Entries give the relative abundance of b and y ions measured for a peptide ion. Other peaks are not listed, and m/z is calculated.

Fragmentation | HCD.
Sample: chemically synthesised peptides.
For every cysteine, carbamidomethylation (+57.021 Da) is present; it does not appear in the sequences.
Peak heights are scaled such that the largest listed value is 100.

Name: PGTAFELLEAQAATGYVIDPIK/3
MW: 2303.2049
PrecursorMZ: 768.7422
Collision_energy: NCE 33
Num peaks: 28
147.113 32 y1
155.081 21 b2
256.129 12 b3
260.197 9 y2
327.166 15 b4
357.250 100 y3
472.277 38 y4
474.235 22 b5
503.284 3 y9++
574.322 5 y11++
585.361 28 y5
603.277 44 b6
638.351 11 y12++
684.429 27 y6
716.361 67 b7
829.445 37 b8
847.492 23 y7
904.514 68 y8
958.488 56 b9
1005.562 57 y9
1029.525 21 b10
1076.599 39 y10
1147.636 30 y11
1157.584 18 b11
1228.621 5 b12
1275.694 5 y12
1299.658 5 b13
1346.731 6 y13

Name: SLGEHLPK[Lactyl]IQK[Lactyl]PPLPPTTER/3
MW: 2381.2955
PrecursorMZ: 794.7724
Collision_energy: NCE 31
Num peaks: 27
175.119 5 y1
201.123 12 b2
258.145 17 b3
302.158 2 y5++
350.685 31 y6++
387.187 14 b4
405.209 2 y3
467.753 8 b8++
504.280 100 y9++
524.246 8 b5
588.325 3 b10++
603.310 3 y5
604.338 7 y10++
637.330 31 b6
688.383 20 b11++
700.362 48 y6
734.383 3 b7
890.504 1 b15++
910.499 16 y8
934.499 6 b8
1007.552 97 y9
1047.583 16 b9
1104.599 1 b19++
1175.642 15 b10
1207.668 3 y10
1335.727 1 y11
1375.758 13 b11

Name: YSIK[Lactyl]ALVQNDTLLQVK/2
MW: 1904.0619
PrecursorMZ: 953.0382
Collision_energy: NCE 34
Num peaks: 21
147.113 33 y1
246.181 25 y2
251.103 35 b2
364.187 12 b3
374.240 36 y3
487.324 55 y4
564.303 19 b4
600.408 25 y5
635.340 17 b5
653.338 9 b11++
701.456 42 y6
748.424 13 b6
766.422 6 b13++
816.483 20 y7
847.492 9 b7
930.525 49 y8
1058.584 71 y9
1157.652 85 y10
1270.737 82 y11
1341.774 100 y12
1541.890 21 y13

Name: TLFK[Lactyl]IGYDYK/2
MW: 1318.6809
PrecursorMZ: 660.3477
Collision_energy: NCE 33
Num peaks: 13
147.113 74 y1
215.139 82 b2
310.176 90 y2
362.207 5 b3
425.203 33 y3
553.282 6 y8++
562.324 6 b4
588.266 16 y4
645.288 84 y5
758.372 100 y6
958.488 47 y7
1105.556 83 y8
1173.583 7 b9